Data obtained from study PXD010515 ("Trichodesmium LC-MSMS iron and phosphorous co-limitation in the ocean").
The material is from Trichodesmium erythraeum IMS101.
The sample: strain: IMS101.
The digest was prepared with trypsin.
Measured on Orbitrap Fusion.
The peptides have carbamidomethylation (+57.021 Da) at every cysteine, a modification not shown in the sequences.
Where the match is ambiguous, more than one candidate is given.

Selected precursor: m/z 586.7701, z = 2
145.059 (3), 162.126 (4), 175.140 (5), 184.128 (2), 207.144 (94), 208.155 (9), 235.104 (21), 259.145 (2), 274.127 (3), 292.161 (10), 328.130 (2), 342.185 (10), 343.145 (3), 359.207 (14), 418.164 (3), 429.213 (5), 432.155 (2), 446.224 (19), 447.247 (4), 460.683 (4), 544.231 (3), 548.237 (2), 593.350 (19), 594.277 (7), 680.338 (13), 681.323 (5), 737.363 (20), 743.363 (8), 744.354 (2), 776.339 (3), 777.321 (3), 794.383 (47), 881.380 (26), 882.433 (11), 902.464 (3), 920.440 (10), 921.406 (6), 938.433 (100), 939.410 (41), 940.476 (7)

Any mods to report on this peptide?
The answer is no.

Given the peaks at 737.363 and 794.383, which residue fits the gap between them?
The two peaks differ by 57.020; this matches glycine (G), residue mass 57.021.

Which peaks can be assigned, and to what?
{"y3": 359.21, "y4": 446.22, "y6": 680.34, "y7": 737.36, "y8": 794.38, "y9": 881.38, "y10": 938.43, "b2": 235.10, "y3-NH3": 342.19, "y4-NH3": 429.21, "y8-H2O": 776.34, "y10-H2O": 920.44, "y10-NH3": 921.41, "b3-H2O": 274.13, "b5-H2O": 418.16, "internal GS": 145.06}

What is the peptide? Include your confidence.
- SFGSGGSFSPSR [0.99]

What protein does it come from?
Lipoprotein (Tery_0260, Q119T0), residues 268 to 279.

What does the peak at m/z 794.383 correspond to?
Ion: y8. m/z: 794.383. Corresponds to the last 8 residues (GGSFSPSR), charge 1+.

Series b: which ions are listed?
b2.